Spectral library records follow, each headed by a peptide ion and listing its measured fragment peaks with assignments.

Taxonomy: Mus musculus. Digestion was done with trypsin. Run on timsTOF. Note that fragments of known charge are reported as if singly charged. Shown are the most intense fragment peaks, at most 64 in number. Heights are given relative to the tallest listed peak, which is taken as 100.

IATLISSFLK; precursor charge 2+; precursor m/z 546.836
• 84.045 [9%]
• 84.081 [7%] = imm(K-NH3)
• 86.097 [100%] = imm(L/I)
• 87.056 [2%]
• 88.040 [2%]
• 89.060 [10%]
• 101.071 [4%]
• 102.055 [7%]
• 110.072 [7%]
• 120.081 [25%] = imm(F)
• 127.087 [5%]
• 129.102 [10%] = y(1)-H2O
• 130.065 [2%]
• 130.086 [4%] = y(1)-NH3
• 132.102 [8%]
• 133.086 [8%]
• 136.076 [12%]
• 141.102 [2%]
• 143.118 [6%]
• 147.113 [7%] = y(1)
• 152.057 [2%]
• 157.134 [13%] = a(2)
• 159.092 [3%]
• 159.113 [3%]
• 166.086 [2%]
• 169.134 [3%]
• 171.112 [2%]
• 173.092 [3%] = AT internal
• 173.128 [4%] = IS-CO internal
• 175.119 [2%]
• 177.100 [2%]
• 183.150 [2%]
• 185.129 [13%] = b(2)
• 185.165 [2%]
• 187.108 [4%]
• 187.144 [9%] = TL-CO internal
• 197.129 [5%] = TL-H2O internal
• 199.181 [2%] = LI-CO internal
• 201.087 [3%]
• 201.123 [5%] = IS internal
• 203.103 [4%]
• 212.103 [3%]
• 215.139 [7%] = TL internal
• 227.176 [2%] = LI internal
• 229.155 [2%]
• 240.171 [4%]
• 242.150 [2%]
• 243.133 [5%]
• 244.165 [4%]
• 260.197 [3%] = y(2)
• 263.138 [2%]
• 268.166 [9%] = b(3)-H2O
• 279.134 [6%]
• 286.175 [4%] = b(3)
• 353.252 [2%]
• 581.330 [9%] = y(5)
• 694.415 [11%] = y(6)
• 807.498 [3%] = y(7)
• 908.545 [9%] = y(8)
• 944.442 [3%]
• 961.575 [3%] = y(9)-H2O
• 978.452 [3%]
• 979.586 [4%] = y(9)
• 1091.524 [9%]
P(correct): 0.99